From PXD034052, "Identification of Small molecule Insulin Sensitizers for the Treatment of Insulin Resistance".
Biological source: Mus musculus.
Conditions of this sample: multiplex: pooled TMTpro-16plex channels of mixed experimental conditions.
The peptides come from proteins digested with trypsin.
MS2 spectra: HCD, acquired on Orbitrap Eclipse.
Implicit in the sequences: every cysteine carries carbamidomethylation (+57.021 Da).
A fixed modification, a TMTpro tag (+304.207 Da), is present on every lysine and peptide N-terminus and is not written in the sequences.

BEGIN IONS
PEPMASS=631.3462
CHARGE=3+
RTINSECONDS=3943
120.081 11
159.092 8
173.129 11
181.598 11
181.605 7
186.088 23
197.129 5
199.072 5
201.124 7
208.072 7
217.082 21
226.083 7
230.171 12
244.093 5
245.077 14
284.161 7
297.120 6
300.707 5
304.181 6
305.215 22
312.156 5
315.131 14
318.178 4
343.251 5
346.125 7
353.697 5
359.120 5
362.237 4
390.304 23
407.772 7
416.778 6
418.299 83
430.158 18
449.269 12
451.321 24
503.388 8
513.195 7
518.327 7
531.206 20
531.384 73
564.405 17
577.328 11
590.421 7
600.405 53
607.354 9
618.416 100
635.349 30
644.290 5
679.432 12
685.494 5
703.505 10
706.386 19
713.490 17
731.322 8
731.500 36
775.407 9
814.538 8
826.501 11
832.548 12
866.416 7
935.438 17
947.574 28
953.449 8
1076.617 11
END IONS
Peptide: GSWACSIFDLK
Assignment confidence: secure
Calculated mass: 1891.0159 Da; Protein: Dedicator of cytokinesis protein 7 (Dock7, Q8R1A4); Residues whose order the peaks leave open: none
Ion assignments: 451.321 -> y1, 564.405 -> y2, 679.432 -> y3, 826.501 -> y4, 362.237 -> b1, 449.269 -> b2, 635.349 -> b3, 706.386 -> b4, 866.416 -> b5, 953.449 -> b6, 935.438 -> b6-18, 607.354 -> a3, 120.081 -> imm. F, 159.092 -> imm. W, 305.215 -> tag ion